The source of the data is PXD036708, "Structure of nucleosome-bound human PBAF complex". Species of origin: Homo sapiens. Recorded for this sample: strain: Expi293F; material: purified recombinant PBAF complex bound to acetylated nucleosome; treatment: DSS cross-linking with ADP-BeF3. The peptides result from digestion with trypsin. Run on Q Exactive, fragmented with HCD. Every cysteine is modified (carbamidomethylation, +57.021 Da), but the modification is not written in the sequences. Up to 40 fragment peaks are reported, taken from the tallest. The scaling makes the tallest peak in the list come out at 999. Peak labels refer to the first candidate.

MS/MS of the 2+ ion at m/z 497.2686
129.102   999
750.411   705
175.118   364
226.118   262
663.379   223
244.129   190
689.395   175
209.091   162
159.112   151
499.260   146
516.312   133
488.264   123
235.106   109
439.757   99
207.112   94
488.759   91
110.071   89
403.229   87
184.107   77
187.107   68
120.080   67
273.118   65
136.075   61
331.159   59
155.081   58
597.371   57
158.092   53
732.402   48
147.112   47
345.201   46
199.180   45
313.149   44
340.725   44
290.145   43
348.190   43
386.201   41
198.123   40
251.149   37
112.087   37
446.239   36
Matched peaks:
175.118,y1
290.145,y2
403.229,y3
516.312,y4
663.379,y5
750.411,y6
439.757,y7++
244.129,b2
331.159,b3
158.092,y1-NH3
273.118,y2-NH3
386.201,y3-NH3
732.402,y6-H2O
226.118,b2-H2O
313.149,b3-H2O
488.264,parent-H2O++
488.759,parent-NH3++
207.112,internal SF-CO
235.106,internal SF
348.190,internal SFL
112.087,imm. R-NH3
120.080,imm. F
Top candidate: DKSFLLDR (confidence 99%)
Modifications: none
Share of listed intensity explained: 56%
Bonds covered: 7 of 7
Measured neutral mass: 992.523 Da
Order not shown by the fragments: none